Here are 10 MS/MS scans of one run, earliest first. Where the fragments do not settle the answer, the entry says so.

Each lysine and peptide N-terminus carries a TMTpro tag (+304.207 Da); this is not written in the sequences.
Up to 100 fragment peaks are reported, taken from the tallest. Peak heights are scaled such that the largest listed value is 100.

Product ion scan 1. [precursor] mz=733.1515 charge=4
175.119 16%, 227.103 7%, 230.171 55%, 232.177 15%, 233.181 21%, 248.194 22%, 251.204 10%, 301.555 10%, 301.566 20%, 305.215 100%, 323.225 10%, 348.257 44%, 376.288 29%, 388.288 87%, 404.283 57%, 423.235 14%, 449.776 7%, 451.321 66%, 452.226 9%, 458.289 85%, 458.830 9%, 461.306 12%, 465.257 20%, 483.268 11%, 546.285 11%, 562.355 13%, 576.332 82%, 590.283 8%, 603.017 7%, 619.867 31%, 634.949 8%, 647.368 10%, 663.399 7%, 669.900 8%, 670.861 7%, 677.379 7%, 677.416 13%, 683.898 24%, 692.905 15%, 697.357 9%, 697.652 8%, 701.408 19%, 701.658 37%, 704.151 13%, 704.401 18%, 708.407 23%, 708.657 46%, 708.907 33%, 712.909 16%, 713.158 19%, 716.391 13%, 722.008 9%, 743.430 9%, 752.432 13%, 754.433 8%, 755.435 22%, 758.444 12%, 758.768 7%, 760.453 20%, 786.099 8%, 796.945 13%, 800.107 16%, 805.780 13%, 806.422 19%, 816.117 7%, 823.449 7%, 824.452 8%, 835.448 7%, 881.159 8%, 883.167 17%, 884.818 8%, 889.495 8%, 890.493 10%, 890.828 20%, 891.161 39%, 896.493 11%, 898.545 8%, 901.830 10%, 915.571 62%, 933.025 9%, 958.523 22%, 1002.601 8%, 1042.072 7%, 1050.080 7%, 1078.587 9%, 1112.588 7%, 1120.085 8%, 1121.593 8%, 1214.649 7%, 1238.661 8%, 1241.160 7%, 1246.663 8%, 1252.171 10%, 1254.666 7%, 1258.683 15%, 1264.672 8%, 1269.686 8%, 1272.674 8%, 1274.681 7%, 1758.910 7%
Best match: VGDTEKPEPERS[+79.9663]PPNRK with an M+1 precursor
Confidence: high, 95%
Chemical formula: C105[13C]21H210N29[15N]6O41P
Explained intensity: 43%
From protein: Splicing factor C9orf78 homolog (Q3TQI7)
Fragment assignments: whole tag at 305.22; y_5++ at 458.29; b_3 at 576.33; y_1 at 451.32; y_5 at 915.57; b_1 at 404.28; p-H3PO4++++ 13C at 708.66; p-H3PO4++++ 13C2 at 708.91; b_6++ at 619.87; a_1 at 376.29; y_9-H3PO4++ at 683.90; p-H3PO4++++ at 708.41; b_12-H3PO4++ at 958.52; TEKP internal at 760.45; PPNR internal at 465.26; b_5 at 806.42; y_11-H3PO4++ at 796.95; b_2 at 461.31; y_5-NH3 at 898.55; y_7 at 1238.66; b_4 at 677.38; y_5-NH3++ at 449.78; b_15-H3PO4++ at 1112.59; TEK internal at 663.40

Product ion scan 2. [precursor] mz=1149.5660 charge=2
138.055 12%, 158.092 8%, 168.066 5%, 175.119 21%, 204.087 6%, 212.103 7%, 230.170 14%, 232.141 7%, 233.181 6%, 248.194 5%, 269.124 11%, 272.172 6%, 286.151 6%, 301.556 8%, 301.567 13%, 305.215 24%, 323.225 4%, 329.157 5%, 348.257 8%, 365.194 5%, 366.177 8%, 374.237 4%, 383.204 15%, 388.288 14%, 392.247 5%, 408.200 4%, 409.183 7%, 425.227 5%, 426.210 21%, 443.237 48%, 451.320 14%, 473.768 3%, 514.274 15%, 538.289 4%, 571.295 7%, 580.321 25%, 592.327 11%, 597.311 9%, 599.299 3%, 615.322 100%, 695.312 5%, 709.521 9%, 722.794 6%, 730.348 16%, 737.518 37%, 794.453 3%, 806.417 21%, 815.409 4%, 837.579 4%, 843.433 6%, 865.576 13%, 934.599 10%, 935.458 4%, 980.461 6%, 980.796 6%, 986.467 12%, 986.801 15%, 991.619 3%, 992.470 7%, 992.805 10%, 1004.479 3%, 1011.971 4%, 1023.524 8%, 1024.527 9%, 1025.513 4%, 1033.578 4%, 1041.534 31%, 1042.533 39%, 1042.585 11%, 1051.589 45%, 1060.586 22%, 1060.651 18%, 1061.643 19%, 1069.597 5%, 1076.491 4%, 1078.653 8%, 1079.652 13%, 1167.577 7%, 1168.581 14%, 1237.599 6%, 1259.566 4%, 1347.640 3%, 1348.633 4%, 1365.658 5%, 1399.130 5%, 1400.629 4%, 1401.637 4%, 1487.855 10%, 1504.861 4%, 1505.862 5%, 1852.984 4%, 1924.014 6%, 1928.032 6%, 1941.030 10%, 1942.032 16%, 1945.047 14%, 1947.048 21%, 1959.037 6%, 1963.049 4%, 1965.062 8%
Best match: KQS[+79.9663]GS[+79.9663]PTLDTAPNGR with an M+1 precursor
Confidence: moderate, 80%
Other contenders: KQS[+79.9663]GSPT[+79.9663]LDTAPNGR with an M+1 precursor [very low, 15%]
From protein: Sodium-dependent neutral amino acid transporter B(0)AT2 (Slc6a15, Q8BG16)
Fragment assignments under the best match: y_6 at 615.32; y_4 at 443.24; y_10 13C at 1042.53; b_1 at 737.52; y_10 at 1041.53; whole tag at 305.22; y_4-NH3 at 426.21; y_1 at 175.12; y_7 at 730.35; y_5 at 514.27; y_12-H3PO4 13C at 1168.58; b_2 at 865.58; PNG internal at 269.12; b_3-H3PO4 at 934.60; a_1 at 709.52; y_6-H2O at 597.31; y_10-H2O 13C at 1024.53; y_10-H2O at 1023.52; y_1-NH3 at 158.09; y_12-H3PO4 at 1167.58; y_2 at 232.14; y_8 at 843.43; y_3-NH3 at 329.16; y_4-H2O at 425.23; a_2 at 837.58; b_4-H3PO4 at 991.62

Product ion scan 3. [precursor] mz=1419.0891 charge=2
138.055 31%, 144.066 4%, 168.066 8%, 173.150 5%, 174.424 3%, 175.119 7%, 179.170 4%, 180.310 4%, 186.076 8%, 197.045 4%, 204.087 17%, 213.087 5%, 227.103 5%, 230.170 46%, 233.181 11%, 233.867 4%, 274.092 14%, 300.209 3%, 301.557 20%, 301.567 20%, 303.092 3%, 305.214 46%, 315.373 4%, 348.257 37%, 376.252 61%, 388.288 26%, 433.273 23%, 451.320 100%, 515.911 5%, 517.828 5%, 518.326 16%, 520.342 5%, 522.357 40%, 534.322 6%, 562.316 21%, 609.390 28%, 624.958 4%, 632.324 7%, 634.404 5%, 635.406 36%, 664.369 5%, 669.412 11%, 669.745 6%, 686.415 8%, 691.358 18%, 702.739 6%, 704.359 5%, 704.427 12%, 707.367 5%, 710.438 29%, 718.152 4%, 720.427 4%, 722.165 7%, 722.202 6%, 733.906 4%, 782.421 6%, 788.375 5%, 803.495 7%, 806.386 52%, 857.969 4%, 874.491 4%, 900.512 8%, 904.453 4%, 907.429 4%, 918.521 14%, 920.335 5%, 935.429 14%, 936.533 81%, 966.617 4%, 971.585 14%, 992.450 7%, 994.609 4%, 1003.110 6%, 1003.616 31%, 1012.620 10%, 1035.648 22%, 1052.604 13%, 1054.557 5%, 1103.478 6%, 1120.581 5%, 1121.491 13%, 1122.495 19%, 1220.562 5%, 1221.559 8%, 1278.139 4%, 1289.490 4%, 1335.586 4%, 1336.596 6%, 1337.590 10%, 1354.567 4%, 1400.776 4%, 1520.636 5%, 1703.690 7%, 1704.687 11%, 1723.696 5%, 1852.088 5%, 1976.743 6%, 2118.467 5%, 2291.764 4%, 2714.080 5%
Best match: AGEEDEGEVDS[+79.9663]DS[+79.9663]DPETSAK with an M+2 precursor
Confidence: very high, 99%
Chemical formula: C96[13C]14H175N23[15N]4O55P2
Explained intensity: 52%
From protein: Neuroblastoma amplified sequence (Nbas, E9Q411)
Fragment assignments: y_1 at 451.32; y_6 at 936.53; b_1 at 376.25; b_5 at 806.39; whole tag at 305.21; y_2 at 522.36; a_1 at 348.26; y_4 at 710.44; y_3 at 609.39; b_2 at 433.27; b_3 at 562.32; b_8 13C at 1122.50; b_4 at 691.36; y_6-H2O at 918.52; b_6 at 935.43; b_8 at 1121.49; b_10 13C2 at 1337.59; b_9 13C at 1221.56; b_7 at 992.45; b_10 13C at 1336.60; a_3 at 534.32; b_8-H2O at 1103.48; b_5-H2O at 788.38; PE internal at 227.10; y_8-H3PO4 at 1120.58; DP internal at 213.09; b_9 at 1220.56; b_10 at 1335.59; a_6 at 907.43

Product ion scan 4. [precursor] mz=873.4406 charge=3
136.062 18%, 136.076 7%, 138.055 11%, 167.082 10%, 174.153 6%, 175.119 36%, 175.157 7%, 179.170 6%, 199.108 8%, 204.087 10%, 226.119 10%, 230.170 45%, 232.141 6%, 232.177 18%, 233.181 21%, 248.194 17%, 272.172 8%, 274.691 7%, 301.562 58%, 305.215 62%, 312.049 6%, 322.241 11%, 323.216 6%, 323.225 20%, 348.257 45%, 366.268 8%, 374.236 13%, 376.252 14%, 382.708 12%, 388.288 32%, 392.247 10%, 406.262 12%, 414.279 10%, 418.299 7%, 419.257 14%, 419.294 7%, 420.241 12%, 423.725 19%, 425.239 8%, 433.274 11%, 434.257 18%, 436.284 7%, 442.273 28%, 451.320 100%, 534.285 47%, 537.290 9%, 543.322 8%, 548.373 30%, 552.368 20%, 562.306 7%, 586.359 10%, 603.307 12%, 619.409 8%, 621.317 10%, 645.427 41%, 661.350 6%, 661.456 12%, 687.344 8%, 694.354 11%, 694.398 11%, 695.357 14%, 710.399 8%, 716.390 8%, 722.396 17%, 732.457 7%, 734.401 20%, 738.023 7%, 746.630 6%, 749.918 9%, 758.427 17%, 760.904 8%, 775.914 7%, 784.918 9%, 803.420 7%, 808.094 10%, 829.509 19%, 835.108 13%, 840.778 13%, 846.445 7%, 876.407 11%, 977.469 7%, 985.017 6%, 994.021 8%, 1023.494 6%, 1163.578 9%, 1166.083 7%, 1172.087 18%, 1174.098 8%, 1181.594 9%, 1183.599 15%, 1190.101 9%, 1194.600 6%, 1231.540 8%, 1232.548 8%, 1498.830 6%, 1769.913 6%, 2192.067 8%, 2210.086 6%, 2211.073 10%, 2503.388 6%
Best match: NDSLS[+79.9663]SDQSESVRPSPPK
Confidence: moderate, 70%
Other contenders: NDSLSS[+79.9663]DQSESVRPSPPK [very low, 30%]
Fragment assignments under the best match: y_1 at 451.32; whole tag at 305.22; b_2 at 534.29; y_3 at 645.43; y_2 at 548.37; b_4 at 734.40; y_5 at 829.51; y_11++ at 758.43; b_1 at 419.26; p-H3PO4+++ at 840.78; b_3-H2O at 603.31; y_10++ at 694.40; b_3 at 621.32; y_8++ at 586.36; y_11-NH3++ at 749.92; b_4-H2O at 716.39; y_16-H3PO4++ at 994.02; y_4 at 732.46; y_2++ at 274.69; b_5-H3PO4 at 803.42; y_3++ at 323.22; y_11-NH3 at 1498.83

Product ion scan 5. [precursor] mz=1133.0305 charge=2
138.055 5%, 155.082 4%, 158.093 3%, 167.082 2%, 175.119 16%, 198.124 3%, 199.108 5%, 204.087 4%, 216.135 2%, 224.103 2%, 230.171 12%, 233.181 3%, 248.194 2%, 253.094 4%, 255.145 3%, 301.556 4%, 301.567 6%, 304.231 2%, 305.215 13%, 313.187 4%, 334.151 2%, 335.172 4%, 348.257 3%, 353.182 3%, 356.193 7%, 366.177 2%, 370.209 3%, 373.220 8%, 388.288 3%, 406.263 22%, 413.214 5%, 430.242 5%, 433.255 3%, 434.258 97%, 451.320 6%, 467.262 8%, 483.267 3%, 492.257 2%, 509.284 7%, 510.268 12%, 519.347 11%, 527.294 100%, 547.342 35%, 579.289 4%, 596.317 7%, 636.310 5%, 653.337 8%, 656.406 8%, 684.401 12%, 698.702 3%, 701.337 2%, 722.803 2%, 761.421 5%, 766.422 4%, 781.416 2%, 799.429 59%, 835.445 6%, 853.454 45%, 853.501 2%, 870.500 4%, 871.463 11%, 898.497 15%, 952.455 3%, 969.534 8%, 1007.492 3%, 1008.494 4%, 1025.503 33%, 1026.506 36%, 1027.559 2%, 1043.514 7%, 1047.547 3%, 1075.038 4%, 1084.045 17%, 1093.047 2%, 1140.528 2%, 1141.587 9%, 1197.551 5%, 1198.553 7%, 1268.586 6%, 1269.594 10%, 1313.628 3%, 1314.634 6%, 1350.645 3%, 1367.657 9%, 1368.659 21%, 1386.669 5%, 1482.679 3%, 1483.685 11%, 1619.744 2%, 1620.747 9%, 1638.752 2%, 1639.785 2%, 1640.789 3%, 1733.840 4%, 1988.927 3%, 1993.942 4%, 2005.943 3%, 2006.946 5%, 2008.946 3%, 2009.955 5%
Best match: EIHDVAGDGDSLGS[+79.9663]PGPTR with an M+1 precursor
Confidence: very high, 99%
Chemical formula: C85[13C]7H148N25[15N]2O37P
Explained intensity: 77%
From protein: Centrosomal protein of 170 kDa protein B (Cep170b, Q80U49)
Fragment assignments: y_5 at 527.29; b_1 at 434.26; b_4 at 799.43; y_9-H3PO4 at 853.45; y_11-H3PO4 13C at 1026.51; b_2 at 547.34; y_11-H3PO4 at 1025.50; a_1 at 406.26; y_15-H3PO4 13C at 1368.66; y_1 at 175.12; b_5 at 898.50; whole tag at 305.22; b_3 at 684.40; y_5-NH3 at 510.27; a_2 at 519.35; y_16-H3PO4 13C at 1483.69; y_14-H3PO4 13C at 1269.59; b_8 at 1141.59; y_17-H3PO4 13C at 1620.75; y_15-H3PO4 at 1367.66; a_3 at 656.41; y_7-H3PO4 at 653.34; y_3 at 373.22; b_6 at 969.53; y_3-NH3 at 356.19; y_13-H3PO4 13C at 1198.55; y_5-H2O at 509.28; y_6-H3PO4 at 596.32; b_10 13C at 1314.63; y_14-H3PO4 at 1268.59; y_4 at 430.24; PT internal at 199.11; y_13-H3PO4 at 1197.55; y_4-NH3 at 413.21; PG internal at 155.08; a_5 at 870.50; y_8-H3PO4 at 766.42; HD internal at 253.09; b_14-H3PO4 13C at 1640.79; y_16-H3PO4 at 1482.68; y_1-NH3 at 158.09; PGPT internal at 353.18; b_10 at 1313.63; IHD internal at 366.18; b_4-H2O at 781.42; y_17-H3PO4 at 1619.74; y_12-H3PO4 at 1140.53; b_14-H3PO4 at 1639.79

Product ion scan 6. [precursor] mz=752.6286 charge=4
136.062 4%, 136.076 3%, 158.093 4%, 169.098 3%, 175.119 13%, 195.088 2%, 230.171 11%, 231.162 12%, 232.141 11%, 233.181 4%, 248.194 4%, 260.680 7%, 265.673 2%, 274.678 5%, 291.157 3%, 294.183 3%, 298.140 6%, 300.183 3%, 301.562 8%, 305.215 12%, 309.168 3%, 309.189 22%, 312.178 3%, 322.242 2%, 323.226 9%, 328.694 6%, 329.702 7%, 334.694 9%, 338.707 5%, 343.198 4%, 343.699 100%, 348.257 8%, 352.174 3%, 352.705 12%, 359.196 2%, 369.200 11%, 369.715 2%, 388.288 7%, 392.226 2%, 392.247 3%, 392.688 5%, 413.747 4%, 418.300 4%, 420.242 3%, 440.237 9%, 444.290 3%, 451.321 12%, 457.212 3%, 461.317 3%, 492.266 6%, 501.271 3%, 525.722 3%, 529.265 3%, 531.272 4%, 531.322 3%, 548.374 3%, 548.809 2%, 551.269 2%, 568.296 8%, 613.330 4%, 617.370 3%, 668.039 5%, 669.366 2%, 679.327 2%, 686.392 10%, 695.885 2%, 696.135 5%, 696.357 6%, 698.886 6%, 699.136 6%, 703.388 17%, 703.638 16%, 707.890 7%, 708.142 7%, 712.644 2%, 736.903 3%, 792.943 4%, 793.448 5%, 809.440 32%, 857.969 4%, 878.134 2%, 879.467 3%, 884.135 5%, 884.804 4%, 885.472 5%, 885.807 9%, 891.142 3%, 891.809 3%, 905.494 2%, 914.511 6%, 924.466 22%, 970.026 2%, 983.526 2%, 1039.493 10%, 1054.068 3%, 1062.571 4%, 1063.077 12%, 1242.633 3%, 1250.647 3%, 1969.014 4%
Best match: RSS[+79.9663]S[+79.9663]PAELELKDDLQQAHGR with an M+2 precursor
Confidence: high, 85%
Other contenders: RS[+79.9663]SS[+79.9663]PAELELKDDLQQAHGR with an M+2 precursor [very low, 15%]
Chemical formula: C108[13C]14H205N33[15N]4O46P2
Explained intensity: 35%
From protein: Ral GTPase-activating protein subunit alpha-2 (Ralgapa2, A3KGS3)
Fragment assignments under the best match: y_7 at 809.44; b_3-H3PO4++ at 309.19; y_8 at 924.47; y_1 at 175.12; y_16++ 13C at 1063.08; whole tag at 305.22; b_1++ at 231.16; y_2 at 232.14; y_3 at 369.20; y_9 at 1039.49; y_4 at 440.24; y_5 at 568.30; y_6 at 696.36; PAE internal at 298.14; y_11++ 13C at 793.45; b_4-H3PO4++ at 392.69; b_2++ at 274.68; y_1-NH3 at 158.09; y_11++ at 792.94; y_16++ at 1062.57; b_3-H3PO4 at 617.37; b_2-NH3 at 531.32; y_3-NH3 at 352.17; b_1 at 461.32; y_16-NH3++ at 1054.07; b_6++ at 525.72; y_6-NH3 at 679.33; y_5-NH3 at 551.27; y_13-NH3++ at 905.49; b_2-H2O++ at 265.67

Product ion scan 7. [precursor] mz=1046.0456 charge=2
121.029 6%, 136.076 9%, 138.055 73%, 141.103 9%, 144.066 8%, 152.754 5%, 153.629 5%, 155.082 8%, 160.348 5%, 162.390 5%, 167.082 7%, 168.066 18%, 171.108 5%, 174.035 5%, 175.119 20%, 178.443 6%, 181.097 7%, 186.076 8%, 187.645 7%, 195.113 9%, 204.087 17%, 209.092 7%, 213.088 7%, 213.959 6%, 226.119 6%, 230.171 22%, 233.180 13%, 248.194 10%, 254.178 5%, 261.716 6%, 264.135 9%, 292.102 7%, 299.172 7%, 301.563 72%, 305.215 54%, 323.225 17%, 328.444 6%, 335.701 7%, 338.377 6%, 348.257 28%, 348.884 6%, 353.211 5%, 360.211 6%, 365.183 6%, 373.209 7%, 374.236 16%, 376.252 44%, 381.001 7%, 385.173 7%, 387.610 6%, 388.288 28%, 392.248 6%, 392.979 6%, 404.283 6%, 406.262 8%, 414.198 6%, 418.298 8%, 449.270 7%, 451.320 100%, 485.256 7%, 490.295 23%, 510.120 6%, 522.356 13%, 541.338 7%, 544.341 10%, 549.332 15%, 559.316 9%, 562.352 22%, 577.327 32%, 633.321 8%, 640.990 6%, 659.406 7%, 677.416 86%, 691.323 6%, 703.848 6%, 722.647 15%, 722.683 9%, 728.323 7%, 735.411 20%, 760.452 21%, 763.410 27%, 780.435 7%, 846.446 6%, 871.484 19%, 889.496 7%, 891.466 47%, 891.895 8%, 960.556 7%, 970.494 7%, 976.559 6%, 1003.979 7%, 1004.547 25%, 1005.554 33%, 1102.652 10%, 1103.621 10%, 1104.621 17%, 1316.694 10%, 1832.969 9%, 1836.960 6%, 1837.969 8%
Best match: ANSWQLVET[+79.9663]PEK with an M+1 precursor
Confidence: very high, 99%
Chemical formula: C78[13C]14H147N18[15N]4O30P
Explained intensity: 44%
From protein: Disks large-associated protein 4 (Dlgap4, B1AZP2)
Fragment assignments: y_1 at 451.32; y_3 at 677.42; whole tag at 305.22; b_5 at 891.47; b_1 at 376.25; b_6 13C at 1005.55; b_3 at 577.33; a_1 at 348.26; b_4 at 763.41; b_6 at 1004.55; b_2 at 490.30; y_2-H2O at 562.35; y_4-H3PO4 at 760.45; a_4 at 735.41; b_7 13C at 1104.62; a_3 at 549.33; b_7 at 1103.62; b_3-H2O at 559.32; y_3-H2O at 659.41; y_5-H3PO4 at 889.50; a_6 at 976.56

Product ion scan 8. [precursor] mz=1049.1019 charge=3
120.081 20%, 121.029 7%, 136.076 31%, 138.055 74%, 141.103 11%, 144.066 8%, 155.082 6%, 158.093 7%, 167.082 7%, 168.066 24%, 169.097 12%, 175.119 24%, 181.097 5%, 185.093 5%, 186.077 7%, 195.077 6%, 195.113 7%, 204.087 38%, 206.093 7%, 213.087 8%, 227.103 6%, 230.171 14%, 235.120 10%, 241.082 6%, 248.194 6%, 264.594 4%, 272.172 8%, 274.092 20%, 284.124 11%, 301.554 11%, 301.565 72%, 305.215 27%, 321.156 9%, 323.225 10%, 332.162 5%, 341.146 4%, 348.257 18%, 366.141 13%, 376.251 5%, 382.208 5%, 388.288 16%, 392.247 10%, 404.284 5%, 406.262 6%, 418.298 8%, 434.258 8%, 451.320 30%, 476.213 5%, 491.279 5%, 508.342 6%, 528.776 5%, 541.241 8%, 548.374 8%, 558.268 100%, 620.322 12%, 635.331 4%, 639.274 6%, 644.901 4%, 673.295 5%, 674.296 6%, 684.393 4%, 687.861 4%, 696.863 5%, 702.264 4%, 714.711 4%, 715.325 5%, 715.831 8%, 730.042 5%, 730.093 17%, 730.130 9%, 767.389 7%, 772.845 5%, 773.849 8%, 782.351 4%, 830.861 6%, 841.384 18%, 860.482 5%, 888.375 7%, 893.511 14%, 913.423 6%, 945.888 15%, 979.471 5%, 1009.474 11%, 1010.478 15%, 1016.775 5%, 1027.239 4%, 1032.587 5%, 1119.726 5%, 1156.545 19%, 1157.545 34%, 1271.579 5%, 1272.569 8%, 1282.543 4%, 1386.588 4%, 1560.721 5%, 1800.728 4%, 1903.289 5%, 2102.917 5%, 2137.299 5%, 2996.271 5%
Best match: SYS[+79.9663]RFEEEDDDDDFPAPADGYYR with an M+2 precursor
Confidence: high, 95%
Chemical formula: C128[13C]7H185N30[15N]2O53P
Explained intensity: 33%
From protein: Synaptic vesicle glycoprotein 2A (Sv2a, Q9JIS5)
Fragment assignments: y_4 at 558.27; y_10 13C at 1157.55; imm Y at 136.08; whole tag at 305.22; y_1 at 175.12; imm F at 120.08; y_10 at 1156.55; y_7 at 841.38; y_9 13C at 1010.48; PAD internal at 284.12; y_9 at 1009.47; b_1 at 392.25; y_2-NH3 at 321.16; y_4-NH3 at 541.24; y_1-NH3 at 158.09; y_5 13C at 674.30; b_10-H3PO4++ at 772.85; b_6-H3PO4++ at 528.78; y_11 at 1271.58; y_5 at 673.30; y_12 at 1386.59; PADG internal at 341.15

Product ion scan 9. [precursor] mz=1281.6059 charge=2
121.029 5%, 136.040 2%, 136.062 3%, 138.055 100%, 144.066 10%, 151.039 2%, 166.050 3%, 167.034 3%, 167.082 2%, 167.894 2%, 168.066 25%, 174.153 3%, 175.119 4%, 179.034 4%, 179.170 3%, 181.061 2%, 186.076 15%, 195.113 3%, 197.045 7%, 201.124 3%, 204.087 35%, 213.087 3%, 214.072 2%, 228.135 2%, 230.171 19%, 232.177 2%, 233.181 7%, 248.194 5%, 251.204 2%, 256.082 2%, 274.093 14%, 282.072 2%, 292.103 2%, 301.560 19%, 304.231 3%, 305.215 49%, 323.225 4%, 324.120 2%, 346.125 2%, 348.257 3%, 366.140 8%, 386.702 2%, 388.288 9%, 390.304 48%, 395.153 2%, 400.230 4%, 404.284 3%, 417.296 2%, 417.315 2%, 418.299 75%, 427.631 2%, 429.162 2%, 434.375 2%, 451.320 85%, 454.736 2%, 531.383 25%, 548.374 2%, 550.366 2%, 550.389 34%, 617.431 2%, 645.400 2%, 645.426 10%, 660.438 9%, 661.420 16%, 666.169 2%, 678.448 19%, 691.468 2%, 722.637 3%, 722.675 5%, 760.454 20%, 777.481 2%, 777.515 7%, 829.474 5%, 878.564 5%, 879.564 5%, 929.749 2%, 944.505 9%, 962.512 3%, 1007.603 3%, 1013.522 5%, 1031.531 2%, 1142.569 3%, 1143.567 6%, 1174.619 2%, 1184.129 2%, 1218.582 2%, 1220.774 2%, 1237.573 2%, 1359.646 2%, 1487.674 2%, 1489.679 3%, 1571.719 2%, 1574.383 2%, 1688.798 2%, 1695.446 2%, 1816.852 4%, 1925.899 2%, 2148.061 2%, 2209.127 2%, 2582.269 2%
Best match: IINDSDS[+79.9663]ES[+79.9663]EETVQVK with an M+1 precursor
Confidence: moderate, 80%
Other contenders: IINDS[+79.9663]DSES[+79.9663]EETVQVK with an M+1 precursor [very low, 15%]
From protein: Replication factor C subunit 1 (Rfc1, G3UWX1)
Fragment assignments under the best match: y_1 at 451.32; b_1 at 418.30; whole tag at 305.22; a_1 at 390.30; y_2 at 550.39; b_2 at 531.38; b_4 at 760.45; y_3 at 678.45; y_3-NH3 at 661.42; b_3 at 645.43; y_3-H2O at 660.44; b_6-H2O at 944.51; y_4 at 777.52; y_5 13C at 879.56; b_5-H2O at 829.47; y_5 at 878.56; TV internal at 201.12; y_6 at 1007.60; b_6 at 962.51; b_7-H3PO4 at 1031.53; IN internal at 228.14; a_3 at 617.43

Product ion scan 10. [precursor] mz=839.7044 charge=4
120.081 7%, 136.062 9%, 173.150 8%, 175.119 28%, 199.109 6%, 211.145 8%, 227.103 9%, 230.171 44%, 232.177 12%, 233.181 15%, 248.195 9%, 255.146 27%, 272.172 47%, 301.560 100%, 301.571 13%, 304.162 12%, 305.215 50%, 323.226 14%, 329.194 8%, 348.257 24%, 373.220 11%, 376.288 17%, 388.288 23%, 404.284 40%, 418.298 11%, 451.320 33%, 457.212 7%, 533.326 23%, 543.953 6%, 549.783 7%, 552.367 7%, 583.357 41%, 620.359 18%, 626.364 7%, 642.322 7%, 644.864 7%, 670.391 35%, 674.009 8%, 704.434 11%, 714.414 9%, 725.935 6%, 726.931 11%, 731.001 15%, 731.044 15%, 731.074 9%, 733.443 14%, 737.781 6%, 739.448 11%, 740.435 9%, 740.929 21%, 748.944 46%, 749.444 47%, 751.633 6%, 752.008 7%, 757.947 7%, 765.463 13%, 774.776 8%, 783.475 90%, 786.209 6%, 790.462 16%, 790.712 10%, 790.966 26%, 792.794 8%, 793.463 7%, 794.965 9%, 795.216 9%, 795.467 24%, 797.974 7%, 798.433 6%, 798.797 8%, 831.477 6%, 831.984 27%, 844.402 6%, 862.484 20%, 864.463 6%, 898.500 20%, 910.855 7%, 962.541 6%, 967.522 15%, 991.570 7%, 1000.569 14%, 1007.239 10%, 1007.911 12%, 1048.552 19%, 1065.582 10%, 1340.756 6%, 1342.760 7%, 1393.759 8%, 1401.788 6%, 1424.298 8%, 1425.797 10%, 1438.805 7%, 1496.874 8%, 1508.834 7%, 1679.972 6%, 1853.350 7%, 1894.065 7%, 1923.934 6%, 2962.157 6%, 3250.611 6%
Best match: VQSLEGEKLS[+79.9663]PKS[+79.9663]DISPLTPR with an M+2 precursor
Confidence: high, 95%
Chemical formula: C123[13C]21H246N30[15N]6O49P2
Explained intensity: 35%
From protein: Microtubule-associated protein 1B (Map1b, P14873)
Fragment assignments: y_7 at 783.48; whole tag at 305.22; y_2 at 272.17; y_11-H3PO4++ 13C at 749.44; y_11-H3PO4++ at 748.94; y_5 at 583.36; b_1 at 404.28; y_6 at 670.39; y_1 at 175.12; y_2-NH3 at 255.15; y_8 at 898.50; a_1 at 376.29; y_9-H3PO4 at 967.52; y_7-H2O at 765.46; y_3 at 373.22; b_8++ at 740.44; y_11-H3PO4 at 1496.87

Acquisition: Sample species: Mus musculus. Conditions of this sample: material: brain. Digestion enzyme: trypsin. The measurements used Q Exactive HF as the mass spectrometer and HCD for fragmentation.